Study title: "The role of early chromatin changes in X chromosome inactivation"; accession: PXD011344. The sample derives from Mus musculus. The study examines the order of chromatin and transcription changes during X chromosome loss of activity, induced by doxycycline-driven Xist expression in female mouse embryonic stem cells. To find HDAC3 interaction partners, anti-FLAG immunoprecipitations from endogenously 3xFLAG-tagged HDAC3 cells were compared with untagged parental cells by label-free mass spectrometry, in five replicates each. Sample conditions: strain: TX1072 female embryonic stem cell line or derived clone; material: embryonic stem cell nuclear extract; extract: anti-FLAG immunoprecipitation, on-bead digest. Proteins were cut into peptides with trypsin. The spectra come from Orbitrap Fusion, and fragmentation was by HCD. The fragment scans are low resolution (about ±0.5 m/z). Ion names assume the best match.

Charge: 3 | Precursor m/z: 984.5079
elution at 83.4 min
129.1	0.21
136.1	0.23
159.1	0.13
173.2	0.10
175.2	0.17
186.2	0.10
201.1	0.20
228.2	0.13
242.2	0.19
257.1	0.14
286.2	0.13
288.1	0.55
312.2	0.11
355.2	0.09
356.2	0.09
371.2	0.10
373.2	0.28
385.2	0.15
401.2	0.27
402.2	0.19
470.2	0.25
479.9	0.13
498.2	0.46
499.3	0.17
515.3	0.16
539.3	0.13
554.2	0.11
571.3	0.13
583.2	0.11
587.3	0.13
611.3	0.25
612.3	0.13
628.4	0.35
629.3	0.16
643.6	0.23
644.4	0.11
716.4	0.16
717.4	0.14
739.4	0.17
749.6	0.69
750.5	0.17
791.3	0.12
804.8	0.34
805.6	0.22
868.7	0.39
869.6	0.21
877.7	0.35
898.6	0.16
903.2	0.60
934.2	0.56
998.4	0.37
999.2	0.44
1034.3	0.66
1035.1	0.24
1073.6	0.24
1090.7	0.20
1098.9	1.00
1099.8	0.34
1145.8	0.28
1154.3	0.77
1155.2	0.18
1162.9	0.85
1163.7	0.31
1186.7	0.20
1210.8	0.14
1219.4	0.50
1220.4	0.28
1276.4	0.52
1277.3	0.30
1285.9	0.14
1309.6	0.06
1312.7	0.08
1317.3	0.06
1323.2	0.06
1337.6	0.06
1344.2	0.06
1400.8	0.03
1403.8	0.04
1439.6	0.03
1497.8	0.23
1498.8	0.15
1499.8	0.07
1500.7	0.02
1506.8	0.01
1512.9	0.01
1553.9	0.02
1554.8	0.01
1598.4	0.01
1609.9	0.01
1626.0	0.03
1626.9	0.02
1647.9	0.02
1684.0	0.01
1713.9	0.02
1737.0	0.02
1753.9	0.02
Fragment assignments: y1 175.2, y5 587.3, y6 716.4, y8^2 479.9, y9 1073.6, y10 1186.7, y11^2 643.6, y12 1400.8, y13 1497.8, y13^2 749.6, y14 1626.0, y15 1753.9, y15^2 877.7, y16^2 934.2, y17^2 998.4, y18^2 1034.3, y19^2 1098.9, y20^2 1162.9, y21^2 1219.4, b2 173.2, b3 288.1, b5 515.3, b6 628.4, b5-NH3 498.2, b6-NH3 611.3, b7-NH3 739.4, b12-NH3 1309.6, a4 373.2, y3^2 or b4^2 201.1, b4 or y3 401.2, y22^2 or b23^2 1276.4, b5-NH3 M+1 499.3, b6-NH3 M+1 612.3, b6 M+1 629.3, y13 M+1 1498.8, y14 M+1 1626.9
Likeliest peptide: N[+0.9840]GDINLQEAEIQQPDVLDNKESVILR - high
Mods: deamidation on N1 | Calculated mass: 2950.4884 Da | Precursor error: +4.6 ppm | Intensity explained: 53% | Protein match: Rho GTPase-activating protein 21 (Arhgap21, Q6DFV3) | Location: 707-732 | Precursor neutral mass: 2950.502 Da | Order not shown by the fragments: N1-G2, I4-N5, N19-K20, S22-L25